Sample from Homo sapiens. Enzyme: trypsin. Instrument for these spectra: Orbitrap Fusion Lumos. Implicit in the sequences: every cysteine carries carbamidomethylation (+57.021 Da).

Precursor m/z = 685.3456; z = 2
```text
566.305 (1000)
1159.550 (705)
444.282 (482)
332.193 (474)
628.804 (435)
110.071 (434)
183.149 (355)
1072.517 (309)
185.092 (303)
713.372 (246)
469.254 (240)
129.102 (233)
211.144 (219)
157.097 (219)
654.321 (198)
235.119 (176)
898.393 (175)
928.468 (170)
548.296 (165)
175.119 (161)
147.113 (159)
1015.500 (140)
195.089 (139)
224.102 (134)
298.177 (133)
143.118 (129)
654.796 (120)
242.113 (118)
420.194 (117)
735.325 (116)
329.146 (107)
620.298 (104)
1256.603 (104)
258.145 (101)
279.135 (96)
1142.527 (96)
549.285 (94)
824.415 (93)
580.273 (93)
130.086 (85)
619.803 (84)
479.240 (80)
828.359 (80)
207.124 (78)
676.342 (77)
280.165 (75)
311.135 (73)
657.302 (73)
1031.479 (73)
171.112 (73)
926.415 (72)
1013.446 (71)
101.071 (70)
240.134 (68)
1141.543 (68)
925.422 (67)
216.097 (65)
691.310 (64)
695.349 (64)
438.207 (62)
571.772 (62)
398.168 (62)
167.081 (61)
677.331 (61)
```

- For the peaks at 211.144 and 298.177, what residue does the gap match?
  Subtraction gives 87.033, which matches the residue mass of serine (S) (87.032).

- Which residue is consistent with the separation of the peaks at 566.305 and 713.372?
  The gap equals 147.067 and corresponds to phenylalanine (F), which has a residue mass of 147.068.

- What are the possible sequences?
  LPSGSSQFPHGQK (confidence 99%)

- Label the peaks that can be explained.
  y1+ 147.113, y3+ 332.193, y4+ 469.254, y5+ 566.305, y6+ 713.372, y8+ 928.468, y9+ 1015.500, y10+ 1072.517, y11+ 1159.550, y11++ 580.273, y12+ 1256.603, y12++ 628.804, b2+ 211.144, b3+ 298.177, y1-H2O+ 129.102, y1-NH3+ 130.086, y2-NH3+ 258.145, y11-H2O+ 1141.543, y11-NH3+ 1142.527, y12-H2O++ 619.803, y12-NH3++ 620.298, b3-H2O+ 280.165, a2+ 183.149, precursor-H2O++ 676.342, int. PS-CO 157.097, int. PS-H2O 167.081, int. PS 185.092, int. HG 195.089, int. PH-CO 207.124, int. SQ 216.097, int. PSG-H2O 224.102, int. PH 235.119, int. PSG 242.113, int. PSGS 329.146, imm. Q 101.071, imm. H 110.071

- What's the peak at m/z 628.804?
  The identity of the m/z 628.804 peak is y12++: the last 12 residues (PSGSSQFPHGQK), charge 2+.

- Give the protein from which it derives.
  Semenogelin-2 (SEMG2, Q02383), residues 32 to 44.

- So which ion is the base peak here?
  m/z 566.305 is assigned as y5+, that is, the last 5 residues (PHGQK), charge 1+.

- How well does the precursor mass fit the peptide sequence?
  m/z (calc) = 685.3466; error = -1.4 ppm.